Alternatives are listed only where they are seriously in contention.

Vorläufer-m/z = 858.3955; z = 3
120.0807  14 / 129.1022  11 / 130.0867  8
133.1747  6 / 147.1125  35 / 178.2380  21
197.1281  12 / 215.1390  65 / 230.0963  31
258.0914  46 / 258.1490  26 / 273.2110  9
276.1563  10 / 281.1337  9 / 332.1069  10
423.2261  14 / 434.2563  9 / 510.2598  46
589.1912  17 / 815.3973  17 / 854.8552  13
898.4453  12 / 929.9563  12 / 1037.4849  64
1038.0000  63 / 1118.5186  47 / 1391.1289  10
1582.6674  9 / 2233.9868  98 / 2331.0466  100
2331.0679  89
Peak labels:
ion	m/z
y19	2331.0466
y18	2233.9868
a2	215.1390
y17^2+	1037.4849
y4	510.2598
internal PC[Carbamidomethyl]	258.0914
y1	147.1125
internal PC[Carbamidomethyl]-CO	230.0963
y2-H2O	258.1490
y13^2+	815.3973
internal PC[Carbamidomethyl]SED	589.1912
y3	423.2261
imm. F	120.0807
b14^2+	854.8552
y1-H2O	129.1022
internal SED	332.1069
y2	276.1563
y1-NH3	130.0867
Hits:
- ELPC[Carbamidomethyl]SEDLYESDRNELISFEK - 90%
Molecular formula: C110H169N27O42S | Precursor mass error: +0.3 ppm | Backbone bonds with an ion: 9 of 20 | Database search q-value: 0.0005 | Neutral mass: 2572.165 Da | Order taken from the database: E1-L2, S5-L8, Y9-N14, E15-I17

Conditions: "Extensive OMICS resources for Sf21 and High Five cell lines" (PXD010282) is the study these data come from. Species listed for the study: Spodoptera frugiperda and Trichoplusia ni. The enzyme used for digestion was trypsin. Fragments with a clear isotope pattern were recalculated as singly charged ions.